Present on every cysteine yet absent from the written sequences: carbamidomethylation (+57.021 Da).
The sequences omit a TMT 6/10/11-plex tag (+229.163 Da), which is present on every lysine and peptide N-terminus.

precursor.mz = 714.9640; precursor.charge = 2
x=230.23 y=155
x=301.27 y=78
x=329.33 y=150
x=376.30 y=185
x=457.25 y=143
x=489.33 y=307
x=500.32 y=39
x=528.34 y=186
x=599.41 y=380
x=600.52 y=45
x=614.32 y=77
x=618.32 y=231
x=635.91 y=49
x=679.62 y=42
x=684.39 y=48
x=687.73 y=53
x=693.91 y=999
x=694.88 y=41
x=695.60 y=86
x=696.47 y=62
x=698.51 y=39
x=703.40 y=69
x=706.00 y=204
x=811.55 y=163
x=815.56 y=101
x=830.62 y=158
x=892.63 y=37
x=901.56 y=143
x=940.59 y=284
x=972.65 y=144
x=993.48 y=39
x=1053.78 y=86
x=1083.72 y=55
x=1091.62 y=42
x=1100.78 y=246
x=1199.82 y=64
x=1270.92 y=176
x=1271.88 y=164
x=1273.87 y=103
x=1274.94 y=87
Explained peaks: 376.30 [y1 +K], 489.33 [y2 +L], 618.32 [y3 +Q(+0.98)], 830.62 [y5 +LV], 901.56 [y6 +A], 972.65 [y7 +A], 1100.78 [y8 +Q], 329.33 [b1 +V], 457.25 [b2 +Q], 528.34 [b3 +A], 599.41 [b4 +A], 811.55 [b6 +LV], 940.59 [b7 +Q(+0.98)], 1053.78 [b8 +L], 1083.72 [y8-NH3], 301.27 [a1], 500.32 [a3], 684.39 [a5], 706.00 [parent-H2O²⁺], 600.52 [b4 13C]
Suggested sequence: VQAALVQ(+0.98)LK
Confidence: 99%
Modifications: deamidation on Q7 | Theoretical neutral mass: 1427.9117 Da | Error: +1.2 ppm | Source protein: G domain-containing protein (PAPYR_382, A0ABQ8UYD6) | Position in protein: 338-346 | Precursor neutral mass: 1427.913 Da | Order taken from the database: L5-V6

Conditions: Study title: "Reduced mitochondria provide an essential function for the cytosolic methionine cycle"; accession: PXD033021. Organism(s): Paratrimastix pyriformis. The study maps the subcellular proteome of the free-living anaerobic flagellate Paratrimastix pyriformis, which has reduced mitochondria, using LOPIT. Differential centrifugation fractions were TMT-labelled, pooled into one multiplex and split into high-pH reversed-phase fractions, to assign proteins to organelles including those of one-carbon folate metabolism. Proteins were subjected to digestion with trypsin. The measurements used Orbitrap Fusion as the mass spectrometer and CID for fragmentation. Fragment tolerance: 0.5 m/z.